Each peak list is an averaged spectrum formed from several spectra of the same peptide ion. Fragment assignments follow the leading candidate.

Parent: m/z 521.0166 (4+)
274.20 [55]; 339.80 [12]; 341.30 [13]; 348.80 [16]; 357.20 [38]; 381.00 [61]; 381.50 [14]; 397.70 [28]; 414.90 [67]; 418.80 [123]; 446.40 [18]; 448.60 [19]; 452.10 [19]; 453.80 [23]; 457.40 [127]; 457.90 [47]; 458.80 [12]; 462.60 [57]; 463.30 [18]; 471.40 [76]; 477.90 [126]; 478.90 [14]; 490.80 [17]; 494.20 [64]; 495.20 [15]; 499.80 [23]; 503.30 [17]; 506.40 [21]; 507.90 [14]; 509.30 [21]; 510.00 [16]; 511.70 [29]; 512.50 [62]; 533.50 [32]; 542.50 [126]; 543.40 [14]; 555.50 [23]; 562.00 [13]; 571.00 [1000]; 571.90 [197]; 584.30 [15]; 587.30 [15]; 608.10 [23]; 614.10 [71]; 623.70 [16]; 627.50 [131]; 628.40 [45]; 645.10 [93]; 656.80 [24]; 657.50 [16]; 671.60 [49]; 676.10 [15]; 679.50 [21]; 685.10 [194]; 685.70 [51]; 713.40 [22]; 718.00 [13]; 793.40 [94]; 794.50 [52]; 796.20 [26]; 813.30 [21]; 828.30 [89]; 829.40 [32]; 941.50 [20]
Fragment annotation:
y7++: 477.90
y8++: 542.50
y9++: 571.00
y10++: 627.50
y10+++: 418.80
y11++: 685.10
b6: 713.40
b6++: 357.20
b7: 828.30
b8: 941.50
b8++: 471.40
b9++: 499.80
b7 isotope: 829.40
Putative peptide: IKLNDEDLGEC(cam)LHQIQR
Chance of being right: 99%
Molecular formula: C87H145N27O30S
Calculated monoisotopic mass: 2080.0371 Da
Share of listed intensity explained: 52%
Backbone bonds with an ion: 5 of 16
Protein: Cubilin (Cubn, O70244)
Protein's organism: Rattus norvegicus

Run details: Source organism: Rattus norvegicus. Fragment ions were generated by CID. Fragment masses are of low resolution, good to about 0.5 m/z.